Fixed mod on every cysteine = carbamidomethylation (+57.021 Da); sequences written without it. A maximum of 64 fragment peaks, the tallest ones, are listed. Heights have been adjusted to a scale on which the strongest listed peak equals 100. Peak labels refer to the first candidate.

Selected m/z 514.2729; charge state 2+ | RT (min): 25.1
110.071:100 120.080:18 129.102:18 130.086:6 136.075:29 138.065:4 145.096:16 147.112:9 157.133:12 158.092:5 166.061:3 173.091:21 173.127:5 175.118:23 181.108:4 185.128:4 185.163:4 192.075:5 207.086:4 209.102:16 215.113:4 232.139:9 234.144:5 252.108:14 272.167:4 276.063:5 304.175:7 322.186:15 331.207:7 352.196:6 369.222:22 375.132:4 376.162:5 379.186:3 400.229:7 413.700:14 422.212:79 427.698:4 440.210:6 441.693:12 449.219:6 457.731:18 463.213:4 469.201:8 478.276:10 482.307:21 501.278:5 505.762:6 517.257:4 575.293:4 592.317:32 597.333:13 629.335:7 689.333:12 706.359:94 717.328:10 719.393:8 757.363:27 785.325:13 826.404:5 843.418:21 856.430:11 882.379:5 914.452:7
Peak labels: 110.071 -> imm(H); 706.359 -> y6; 422.212 -> y7(2+); 592.317 -> y5; 175.118 -> y1; 843.418 -> y7; 457.731 -> y8(2+); 120.080 -> imm(F); 209.102 -> internal-AH; 322.186 -> b3; 252.108 -> internal-HN; 413.700 -> y7-NH3(2+); 689.333 -> y6-NH3; 157.133 -> a2; 478.276 -> y4; 232.139 -> y2; 304.175 -> b3-H2O; 331.207 -> y3; 914.452 -> y8; 505.762 -> prec-NH3(2+); 449.219 -> y8-NH3(2+); 158.092 -> y1-NH3; 376.162 -> internal-NNF; 181.108 -> internal-AH-CO; 575.293 -> y5-NH3; 215.113 -> y2-NH3; 185.128 -> b2
Best hit: LAHNNFVGR [very high]
Explained intensity: 61% | Cleavages seen: 8 of 8 | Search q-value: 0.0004 | Observed mass: 1026.531 Da | Termini: one end was not made by the enzyme | Residues the ladder does not order: none

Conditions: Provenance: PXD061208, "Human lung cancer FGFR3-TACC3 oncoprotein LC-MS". The sample under study is from Homo sapiens. Conditions of this sample: strain: A549; material: cell lysate immunoprecipitate; genotype: FGFR3 overexpression; extract: anti-FLAG immunoprecipitation. The peptides come from proteins digested with trypsin. Instrument = Orbitrap Exploris 480; fragmentation = HCD.